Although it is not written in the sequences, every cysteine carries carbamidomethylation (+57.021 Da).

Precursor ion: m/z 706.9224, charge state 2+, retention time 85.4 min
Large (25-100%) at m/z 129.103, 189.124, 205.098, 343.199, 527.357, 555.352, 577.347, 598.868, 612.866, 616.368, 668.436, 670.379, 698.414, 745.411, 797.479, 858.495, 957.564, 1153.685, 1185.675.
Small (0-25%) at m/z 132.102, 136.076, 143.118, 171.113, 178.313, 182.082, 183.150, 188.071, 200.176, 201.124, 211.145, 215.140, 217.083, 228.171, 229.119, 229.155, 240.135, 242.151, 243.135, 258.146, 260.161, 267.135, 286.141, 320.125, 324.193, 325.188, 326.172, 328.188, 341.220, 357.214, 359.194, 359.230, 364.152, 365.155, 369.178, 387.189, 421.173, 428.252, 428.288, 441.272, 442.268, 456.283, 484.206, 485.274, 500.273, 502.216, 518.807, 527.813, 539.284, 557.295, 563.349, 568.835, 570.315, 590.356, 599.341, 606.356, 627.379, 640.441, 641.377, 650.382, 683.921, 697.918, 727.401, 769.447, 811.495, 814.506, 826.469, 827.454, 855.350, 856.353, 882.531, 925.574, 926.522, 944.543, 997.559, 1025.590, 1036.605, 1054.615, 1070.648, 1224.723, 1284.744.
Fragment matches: y1 (132.102), y2 (189.124), y3 (260.161), y4 (359.230), y6 (616.368), y7 (745.411), y8 (858.495), y9 (957.564), y10 (1070.648), y11 (1185.675), y12 (1284.744), b2 (228.171), b3 (343.199), b4 (456.283), b5 (555.352), b6 (668.436), b7 (797.479), b8 (925.574), b9 (1054.615), b9^2 (527.813), b10 (1153.685), b10^2 (577.347), b11 (1224.723), b11^2 (612.866), b12^2 (641.377), y2-18 (171.113), y3-18 (242.151), y4-18 (341.220), y6-17 (599.341), y7-18 (727.401), b2-17 (211.145), b3-18 (325.188), b3-17 (326.172), b9-18 (1036.605), b9-18^2 (518.807), b10-17^2 (568.835), a2 (200.176), a4 (428.288), a5 (527.357), a6 (640.441), prec-18^2 (697.918), prec-17^2 (698.414), internal DL-28 (201.124), internal LE-28 (215.140), internal DL (229.119), internal EK-18 (240.135), internal LE (243.135), internal EK (258.146), internal VDL (328.188), internal KEV (357.214), internal EKE-18 (369.178), internal EKE (387.189), internal KEVA (428.252), internal DLVL (441.272), internal LEKE (500.273)
Candidate: KVDLVLEKEVAGL
ID confidence: 0.99
Molecular formula: C64H113N15O20
Error: +1.1 ppm
Bonds covered: 12 of 12
Protein's organism: Homo sapiens
Measured neutral mass: 1411.830 Da
Order taken from the database: none

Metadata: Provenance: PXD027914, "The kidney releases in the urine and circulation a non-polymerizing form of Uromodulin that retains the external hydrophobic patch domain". Taxon: Homo sapiens. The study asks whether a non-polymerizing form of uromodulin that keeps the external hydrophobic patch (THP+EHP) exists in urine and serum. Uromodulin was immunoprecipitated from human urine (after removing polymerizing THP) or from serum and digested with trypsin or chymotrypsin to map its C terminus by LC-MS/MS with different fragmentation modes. Sample details: method: Orbitrap Fusion Lumos, chymotrypsin digest, EThcD. Proteins were proteolysed with chymotrypsin. The spectra were recorded with HCD fragmentation.